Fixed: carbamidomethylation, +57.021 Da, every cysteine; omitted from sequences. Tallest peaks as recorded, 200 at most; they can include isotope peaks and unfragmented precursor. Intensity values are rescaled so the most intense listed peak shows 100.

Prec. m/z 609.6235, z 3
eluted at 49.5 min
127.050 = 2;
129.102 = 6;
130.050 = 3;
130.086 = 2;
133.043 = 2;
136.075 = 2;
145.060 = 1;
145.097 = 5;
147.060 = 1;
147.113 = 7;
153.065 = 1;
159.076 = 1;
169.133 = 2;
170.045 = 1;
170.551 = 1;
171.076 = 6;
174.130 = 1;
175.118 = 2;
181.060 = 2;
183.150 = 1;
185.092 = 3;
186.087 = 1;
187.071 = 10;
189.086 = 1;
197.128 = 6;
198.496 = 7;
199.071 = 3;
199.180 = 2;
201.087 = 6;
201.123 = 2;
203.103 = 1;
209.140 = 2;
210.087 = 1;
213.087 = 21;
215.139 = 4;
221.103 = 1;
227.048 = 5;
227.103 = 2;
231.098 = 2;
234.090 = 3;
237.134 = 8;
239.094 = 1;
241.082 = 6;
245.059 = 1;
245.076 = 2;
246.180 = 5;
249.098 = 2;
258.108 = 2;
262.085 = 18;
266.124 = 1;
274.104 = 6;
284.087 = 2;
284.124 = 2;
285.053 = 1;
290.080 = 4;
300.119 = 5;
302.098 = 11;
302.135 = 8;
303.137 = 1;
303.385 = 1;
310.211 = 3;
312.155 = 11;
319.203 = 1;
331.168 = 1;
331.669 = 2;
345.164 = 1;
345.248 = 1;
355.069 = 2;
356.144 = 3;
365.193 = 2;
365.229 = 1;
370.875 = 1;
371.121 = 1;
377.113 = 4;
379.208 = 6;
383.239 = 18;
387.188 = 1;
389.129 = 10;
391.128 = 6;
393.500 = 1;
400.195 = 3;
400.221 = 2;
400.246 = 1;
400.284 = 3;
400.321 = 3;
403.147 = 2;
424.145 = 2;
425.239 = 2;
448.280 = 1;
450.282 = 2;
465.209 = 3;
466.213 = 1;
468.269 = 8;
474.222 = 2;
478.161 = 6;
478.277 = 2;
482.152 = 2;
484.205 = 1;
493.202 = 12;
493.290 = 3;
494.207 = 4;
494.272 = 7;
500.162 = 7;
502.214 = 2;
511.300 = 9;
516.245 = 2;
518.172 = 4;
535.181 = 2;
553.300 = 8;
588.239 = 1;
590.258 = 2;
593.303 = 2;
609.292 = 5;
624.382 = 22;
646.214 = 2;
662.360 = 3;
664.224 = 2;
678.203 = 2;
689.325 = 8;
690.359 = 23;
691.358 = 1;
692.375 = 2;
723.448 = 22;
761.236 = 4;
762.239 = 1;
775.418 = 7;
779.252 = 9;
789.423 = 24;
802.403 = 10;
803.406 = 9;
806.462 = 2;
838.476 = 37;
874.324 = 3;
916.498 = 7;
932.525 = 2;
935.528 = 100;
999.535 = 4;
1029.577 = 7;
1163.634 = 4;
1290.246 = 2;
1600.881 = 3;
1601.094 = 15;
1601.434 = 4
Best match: TCESGEDLPDVLQHVK
ID confidence: confident
Lower-ranked matches: nothing close
Modified residues: only the fixed ones
Precursor error: -1.6 ppm
Matched intensity: 60%
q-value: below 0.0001
From protein: Prolyl endopeptidase (W8GKU3)
Protein positions: 159-174
Order not shown by the fragments: T1-C2
Peak assignments:
127.05 → int SG-H2O
129.10 → y1-H2O
130.09 → y1-NH3
133.04 → immonium C(cam)
145.06 → int SG
147.11 → y1
159.08 → int GE-CO
185.09 → int PD-CO
187.07 → int GE
209.14 → int HV-CO
213.09 → int PD
234.09 → a2
237.13 → int HV
245.08 → int ED
246.18 → y2
262.09 → b2
266.12 → int QH
274.10 → int ESG
284.09 → int GED-H2O
290.08 → int CE
302.10 → int GED
312.16 → int PDV
365.19 → int QHV
365.23 → y3-H2O
377.11 → int CES
379.21 → int LQH
383.24 → y3
389.13 → int SGED
391.13 → b3
403.15 → int ESGE
425.24 → int LPDV
468.27 → y8 2+
478.16 → b4
478.28 → int VLQH
493.29 → y4-H2O
494.27 → y4-NH3
511.30 → y4
535.18 → b5
553.30 → int PDVLQ
624.38 → y5
646.21 → b6-H2O
664.22 → b6
690.36 → int PDVLQH
691.36 → int PDVLQH isotope
723.45 → y6
761.24 → b7-H2O
762.24 → b7-H2O isotope
779.25 → b7
838.48 → y7
874.32 → b8-H2O
935.53 → y8
1163.63 → y10

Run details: In terms of species, the sample is from Schistosoma mansoni. The peptides come from proteins digested with trypsin. Instrument: Q Exactive HF.